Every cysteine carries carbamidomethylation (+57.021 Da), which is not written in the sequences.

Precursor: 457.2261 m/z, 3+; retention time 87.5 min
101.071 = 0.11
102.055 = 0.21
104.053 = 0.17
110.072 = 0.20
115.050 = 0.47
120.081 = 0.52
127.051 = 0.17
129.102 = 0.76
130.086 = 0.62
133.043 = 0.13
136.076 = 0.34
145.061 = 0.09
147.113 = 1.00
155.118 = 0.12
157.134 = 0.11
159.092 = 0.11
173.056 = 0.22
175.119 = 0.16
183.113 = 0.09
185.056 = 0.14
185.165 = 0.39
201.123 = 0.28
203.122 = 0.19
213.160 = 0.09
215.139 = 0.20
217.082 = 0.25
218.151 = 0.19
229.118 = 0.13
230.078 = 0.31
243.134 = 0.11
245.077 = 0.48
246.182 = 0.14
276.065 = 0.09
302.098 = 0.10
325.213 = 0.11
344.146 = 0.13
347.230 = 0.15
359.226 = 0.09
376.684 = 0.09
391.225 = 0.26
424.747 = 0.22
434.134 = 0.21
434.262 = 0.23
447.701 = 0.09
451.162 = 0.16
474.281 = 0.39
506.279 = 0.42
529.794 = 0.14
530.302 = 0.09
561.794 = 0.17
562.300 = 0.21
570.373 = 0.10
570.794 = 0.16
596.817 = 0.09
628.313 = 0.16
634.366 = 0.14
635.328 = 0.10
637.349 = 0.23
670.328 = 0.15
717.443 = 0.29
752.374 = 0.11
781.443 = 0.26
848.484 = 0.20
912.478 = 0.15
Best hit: GGDEVMFM[+15.9949]RIAK - 99%
Modifications: oxidation on M8
Error: +2.5 ppm
Matched intensity: 55%
Bonds covered: 8 of 11
Taxon: Homo sapiens
Observed mass: 1368.656 Da
Identified fragments:
147.113 y1
218.151 y2
634.366 y5
781.443 y6
391.225 y6^2
912.478 y7
506.279 y8^2
570.794 y9^2
628.313 y10^2
115.050 b2
230.078 b3
129.102 y1-H2O
130.086 y1-NH3
201.123 y2-NH3
570.373 y5-CH4SO
717.443 y6-CH4SO
359.226 y6-CH4SO^2
848.484 y7-CH4SO
474.281 y8-CH4SO^2
561.794 y9-H2O^2
302.098 int GDE
344.146 int DEV
102.055 imm E
104.053 imm M
120.081 imm F
562.300 y9-H2O^2 isotope

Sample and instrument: The sample derives from Homo sapiens. Sample details: method: Q Exactive, LC-MS/MS. The proteins had been digested by trypsin. The spectra were recorded with HCD fragmentation.